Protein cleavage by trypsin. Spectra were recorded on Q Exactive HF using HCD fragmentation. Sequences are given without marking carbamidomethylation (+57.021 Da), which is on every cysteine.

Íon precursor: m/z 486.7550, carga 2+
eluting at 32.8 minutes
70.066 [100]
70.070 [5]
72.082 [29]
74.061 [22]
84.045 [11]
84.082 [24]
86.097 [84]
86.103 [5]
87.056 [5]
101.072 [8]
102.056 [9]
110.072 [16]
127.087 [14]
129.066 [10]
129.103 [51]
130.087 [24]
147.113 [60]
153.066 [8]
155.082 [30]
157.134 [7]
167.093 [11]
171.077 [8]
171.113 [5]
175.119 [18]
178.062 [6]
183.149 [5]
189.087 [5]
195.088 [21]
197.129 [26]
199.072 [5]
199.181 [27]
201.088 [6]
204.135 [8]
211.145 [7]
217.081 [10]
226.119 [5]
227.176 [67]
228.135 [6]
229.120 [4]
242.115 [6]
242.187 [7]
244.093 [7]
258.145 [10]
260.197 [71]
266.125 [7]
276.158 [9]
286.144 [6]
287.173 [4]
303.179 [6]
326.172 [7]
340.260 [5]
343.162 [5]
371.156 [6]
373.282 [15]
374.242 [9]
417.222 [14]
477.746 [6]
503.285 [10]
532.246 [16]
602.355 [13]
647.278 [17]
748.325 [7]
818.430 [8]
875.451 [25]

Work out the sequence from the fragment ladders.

Precursor m/z 486.7550, charge 2+, neutral mass 971.495 Da.

For the y series, read from the C-terminus and start from water plus a proton (19.018):
y1 147.113: +128.095 = K
y2 260.197: +113.084 = L/I
y3 374.242: +114.045 = N
y4 503.285: +129.043 = E
y5 602.355: +99.070 = V
y7 818.430: +216.075 = a gap consistent with D + T, or E + S
y8 875.451: +57.021 = G
From the end of the y ladder to the whole peptide (MH+): 97.05 = P

Series: b; read from: N-terminus; start: a proton (1.007):
b2 155.082: +154.075 = a gap consistent with G + P
b3 242.115: +87.033 = S
b4 371.156: +129.041 = E

PGSEVENLK, calculated mass 971.492 Da, is the peptide that was matched. The ladders do not distinguish L from I.

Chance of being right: 0.99
Assigned peaks: 70.066 = P immonium, 72.082 = V immonium, 84.045 = E-H2O immonium, 84.082 = K-NH3 immonium, 86.097 = L/I immonium, 87.056 = N immonium, 102.056 = E immonium, 127.087 = a2, 129.103 = y1-H2O, 130.087 = y1-NH3, 147.113 = y1, 155.082 = b2, 189.087 = internal SE-CO, 199.072 = internal SE-H2O, 217.081 = internal SE, 228.135 = internal NL, 229.120 = internal EV, 242.115 = b3, 242.187 = y2-H2O, 244.093 = internal EN, 260.197 = y2, 343.162 = a4, 371.156 = b4, 374.242 = y3, 477.746 = parent-H2O²⁺, 503.285 = y4, 602.355 = y5, 818.430 = y7, 875.451 = y8